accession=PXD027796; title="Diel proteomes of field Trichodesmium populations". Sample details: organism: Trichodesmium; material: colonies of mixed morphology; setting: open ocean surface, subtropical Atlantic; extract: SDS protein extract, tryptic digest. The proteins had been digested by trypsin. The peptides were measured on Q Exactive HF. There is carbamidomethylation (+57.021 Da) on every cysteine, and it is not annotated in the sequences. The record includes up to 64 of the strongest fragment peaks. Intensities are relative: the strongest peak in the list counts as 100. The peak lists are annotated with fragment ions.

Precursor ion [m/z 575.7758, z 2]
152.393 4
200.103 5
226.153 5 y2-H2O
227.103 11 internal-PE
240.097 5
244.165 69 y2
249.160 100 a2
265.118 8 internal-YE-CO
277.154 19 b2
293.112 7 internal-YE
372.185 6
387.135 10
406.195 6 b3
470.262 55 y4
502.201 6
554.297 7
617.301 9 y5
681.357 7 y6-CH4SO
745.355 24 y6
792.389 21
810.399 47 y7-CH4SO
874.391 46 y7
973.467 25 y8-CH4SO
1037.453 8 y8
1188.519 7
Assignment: LYEQM[+15.9949]PEPK
Conf.: 99%
Modifications: oxidation on M5
Molecular formula: C51H79N11O17S
Theoretical neutral mass: 1149.5376 Da
Matched intensity: 86%
Bonds covered: 6 of 8
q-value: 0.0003
Precursor neutral mass: 1149.537 Da